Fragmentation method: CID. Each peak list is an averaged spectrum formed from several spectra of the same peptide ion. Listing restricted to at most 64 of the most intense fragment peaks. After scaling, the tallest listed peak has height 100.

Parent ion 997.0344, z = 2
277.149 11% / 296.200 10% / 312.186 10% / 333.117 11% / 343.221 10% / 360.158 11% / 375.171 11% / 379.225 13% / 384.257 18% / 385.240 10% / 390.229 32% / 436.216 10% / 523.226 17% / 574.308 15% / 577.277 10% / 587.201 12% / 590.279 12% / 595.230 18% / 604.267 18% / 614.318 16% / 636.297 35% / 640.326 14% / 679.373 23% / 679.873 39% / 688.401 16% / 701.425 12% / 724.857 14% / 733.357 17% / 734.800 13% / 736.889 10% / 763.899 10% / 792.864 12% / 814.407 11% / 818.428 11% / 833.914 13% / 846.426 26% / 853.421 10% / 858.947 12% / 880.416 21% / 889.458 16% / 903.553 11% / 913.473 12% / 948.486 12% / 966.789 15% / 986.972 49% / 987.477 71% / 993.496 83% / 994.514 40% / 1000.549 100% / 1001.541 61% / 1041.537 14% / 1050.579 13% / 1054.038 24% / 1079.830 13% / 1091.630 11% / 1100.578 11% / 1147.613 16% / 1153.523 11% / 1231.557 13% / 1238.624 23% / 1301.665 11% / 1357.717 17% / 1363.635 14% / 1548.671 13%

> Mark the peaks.
y6 688.40
y9 1000.55
y10 1147.61
y10++ 574.31
y12 1357.72
y12++ 679.37
y13++ 736.89
y15++ 858.95
b2 277.15
b3 390.23
b5 636.30
b6 733.36
b7 846.43
b8 993.50
a7 818.43
internal-IMD 360.16
b8 isotope 994.51
y9 isotope 1001.54

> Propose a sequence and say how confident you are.
YIIMDPLFPQSPVGFIR, secure

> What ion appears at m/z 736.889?
mz=736.889; ion=y13++; description=the last 13 residues (DPLFPQSPVGFIR), charge 2+

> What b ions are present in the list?
b2, b3, b5, b6, b7 and b8.

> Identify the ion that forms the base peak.
The m/z 1000.549 peak is y9, meaning the last 9 residues (PQSPVGFIR), charge 1+.